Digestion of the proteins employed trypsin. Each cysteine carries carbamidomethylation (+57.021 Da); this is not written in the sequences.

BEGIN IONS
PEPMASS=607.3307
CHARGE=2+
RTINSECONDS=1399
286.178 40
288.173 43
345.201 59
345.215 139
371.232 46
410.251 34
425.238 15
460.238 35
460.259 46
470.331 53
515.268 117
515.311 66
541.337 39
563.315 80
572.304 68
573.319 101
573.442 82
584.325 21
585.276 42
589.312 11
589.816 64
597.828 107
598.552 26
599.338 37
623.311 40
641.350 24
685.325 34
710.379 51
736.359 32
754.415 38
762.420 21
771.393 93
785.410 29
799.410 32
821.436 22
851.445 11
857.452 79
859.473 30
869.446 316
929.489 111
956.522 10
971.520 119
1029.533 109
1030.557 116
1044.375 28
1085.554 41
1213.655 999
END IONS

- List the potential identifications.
  #1 ALTAFHLDPTK: 99%

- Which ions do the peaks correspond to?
  286.18 → b3
345.22 → y3
460.24 → y4
515.27 → y9²⁺
573.32 → y5
641.35 → b6
710.38 → y6
754.42 → b7
851.45 → b8-H2O
857.45 → y7
869.45 → b8
1029.53 → y9
1213.66 → p

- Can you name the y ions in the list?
  y3, y4, y5, y6, y7 and y9.

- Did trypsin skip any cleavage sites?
  Zero missed sites.

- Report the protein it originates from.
  Serine hydroxymethyltransferase (LOC104235112, A0A1U7X8B2, Nicotiana sylvestris), residues 86 to 96 (shared; other genes: 1).